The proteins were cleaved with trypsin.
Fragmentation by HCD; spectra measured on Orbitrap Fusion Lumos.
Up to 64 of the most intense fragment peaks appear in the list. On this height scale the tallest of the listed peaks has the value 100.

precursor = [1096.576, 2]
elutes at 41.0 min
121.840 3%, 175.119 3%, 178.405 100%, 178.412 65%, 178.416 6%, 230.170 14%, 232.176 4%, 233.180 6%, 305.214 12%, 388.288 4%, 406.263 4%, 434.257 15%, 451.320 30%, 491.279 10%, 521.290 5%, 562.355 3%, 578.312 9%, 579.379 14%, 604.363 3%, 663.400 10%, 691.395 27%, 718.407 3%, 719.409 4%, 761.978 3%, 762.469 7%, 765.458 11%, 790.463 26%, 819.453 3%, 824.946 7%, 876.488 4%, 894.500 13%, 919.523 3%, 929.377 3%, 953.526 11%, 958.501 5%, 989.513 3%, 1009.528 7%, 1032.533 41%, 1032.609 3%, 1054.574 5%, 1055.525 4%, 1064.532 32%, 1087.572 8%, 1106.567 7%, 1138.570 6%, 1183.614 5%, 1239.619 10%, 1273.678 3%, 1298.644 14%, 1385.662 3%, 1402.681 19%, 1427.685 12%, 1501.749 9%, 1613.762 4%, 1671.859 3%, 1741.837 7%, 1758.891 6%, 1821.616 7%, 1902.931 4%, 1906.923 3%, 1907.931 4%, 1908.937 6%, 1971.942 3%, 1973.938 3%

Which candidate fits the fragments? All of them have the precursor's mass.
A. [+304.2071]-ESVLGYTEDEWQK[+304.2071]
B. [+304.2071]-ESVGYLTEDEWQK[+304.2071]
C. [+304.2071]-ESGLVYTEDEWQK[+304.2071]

Option C.

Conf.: secure, 99%
Fragment annotation: y1 = 451.320, y2 = 579.379, y3 = 765.458, y4 = 894.500, y5 = 1009.528, y6 = 1138.570, y7 = 1239.619, y8 = 1402.681, y9 = 1501.749, y11 = 1671.859, y12 = 1758.891, b1 = 434.257, b2 = 521.290, b3 = 578.312, b4 = 691.395, b5 = 790.463, b6 = 953.526, b7 = 1054.574, b8 = 1183.614, b9 = 1298.644, b10 = 1427.685, b11 = 1613.762, b12 = 1741.837, y2-NH3 = 562.355, y4-H2O = 876.488, y8-NH3 = 1385.662, a1 = 406.263, a4 = 663.400, a5 = 762.469, prec-H2O^2 = 1087.572, intact tag = 305.214